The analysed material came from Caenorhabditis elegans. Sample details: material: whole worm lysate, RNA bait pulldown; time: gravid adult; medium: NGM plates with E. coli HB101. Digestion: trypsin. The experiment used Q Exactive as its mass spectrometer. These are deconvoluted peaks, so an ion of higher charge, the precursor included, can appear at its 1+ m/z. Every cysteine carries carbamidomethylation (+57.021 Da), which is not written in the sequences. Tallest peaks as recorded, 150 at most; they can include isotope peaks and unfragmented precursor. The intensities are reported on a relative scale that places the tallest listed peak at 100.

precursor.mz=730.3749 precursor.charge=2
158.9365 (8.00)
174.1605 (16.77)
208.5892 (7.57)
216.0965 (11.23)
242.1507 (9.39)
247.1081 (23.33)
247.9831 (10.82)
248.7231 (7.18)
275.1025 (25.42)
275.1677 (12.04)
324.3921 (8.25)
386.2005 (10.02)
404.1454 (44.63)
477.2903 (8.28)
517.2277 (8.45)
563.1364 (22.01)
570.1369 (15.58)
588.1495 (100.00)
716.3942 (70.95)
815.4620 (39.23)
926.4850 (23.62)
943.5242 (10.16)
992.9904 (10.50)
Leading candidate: [Gln->pyro-Glu]-QYEIQVAELQQK
Reliability: 99%
Other possibilities: none found
Molecular formula: C65H102N16O22
Protein match: Myosin-1 (myo-1, P02567)
Measured neutral mass: 1458.735 Da
Order not shown by the fragments: Q1-Y2, A7-Q10, Q11-K12
Interpreted peaks:
| m/z | ion |
|---|---|
| 275.1677 | y(2) +QK |
| 716.3942 | y(6) |
| 815.4620 | y(7) +V |
| 943.5242 | y(8) +Q |
| 275.1025 | b(2) +[Gln->pyro-Glu]-QY |
| 404.1454 | b(3) +E |
| 517.2277 | b(4) +I |
| 386.2005 | y(3)-NH3 |
| 247.1081 | a(2) |
| 242.1507 | internal IQ |